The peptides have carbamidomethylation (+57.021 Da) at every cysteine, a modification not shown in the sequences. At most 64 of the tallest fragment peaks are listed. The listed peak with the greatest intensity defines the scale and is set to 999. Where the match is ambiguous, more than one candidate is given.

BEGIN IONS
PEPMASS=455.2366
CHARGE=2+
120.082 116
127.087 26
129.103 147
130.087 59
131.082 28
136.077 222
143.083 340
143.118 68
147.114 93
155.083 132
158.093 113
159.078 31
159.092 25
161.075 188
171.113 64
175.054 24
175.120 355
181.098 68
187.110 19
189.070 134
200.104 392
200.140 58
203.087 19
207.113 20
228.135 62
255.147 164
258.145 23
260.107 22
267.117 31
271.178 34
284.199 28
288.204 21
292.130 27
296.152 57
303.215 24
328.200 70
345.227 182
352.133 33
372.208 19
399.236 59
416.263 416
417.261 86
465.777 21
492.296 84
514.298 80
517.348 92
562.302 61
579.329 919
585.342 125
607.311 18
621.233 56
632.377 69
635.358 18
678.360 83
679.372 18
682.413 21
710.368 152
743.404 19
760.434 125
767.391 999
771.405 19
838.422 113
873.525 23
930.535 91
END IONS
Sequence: AAGMYAGLR
Certainty: 0.99
Formula: C39H64N12O11S | Monoisotopic mass: 908.4538 Da | Precursor mass error: +5.3 ppm | Explained intensity: 68% | Backbone bonds with an ion: 8 of 8 | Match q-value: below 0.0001 | Measured neutral mass: 908.459 Da | Order taken from the database: none
Labelled peaks: Y immonium at 136.077, b2 at 143.083, int GL-CO at 143.118, y1-NH3 at 158.093, int GM-CO at 161.075, int GL at 171.113, y1 at 175.120, int GM at 189.070, b3 at 200.104, int AGM at 260.107, y2-NH3 at 271.178, y2 at 288.204, int YAG at 292.130, y3-NH3 at 328.200, y3 at 345.227, int GMY at 352.133, y4-NH3 at 399.236, y4 at 416.263, y5-NH3 at 562.302, y5 at 579.329, y6 at 710.368, y7 at 767.391, y8 at 838.422

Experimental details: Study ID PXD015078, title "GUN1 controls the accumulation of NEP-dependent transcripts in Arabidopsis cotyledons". Species: Arabidopsis thaliana. The sample: strain: Col-0; genotype: wild type; material: seedlings (cotyledons); treatment: lincomycin; time: 6 days after sowing; extract: soluble protein fraction. Peptides were generated by digestion with trypsin. What were the spectra measured on? Q Exactive.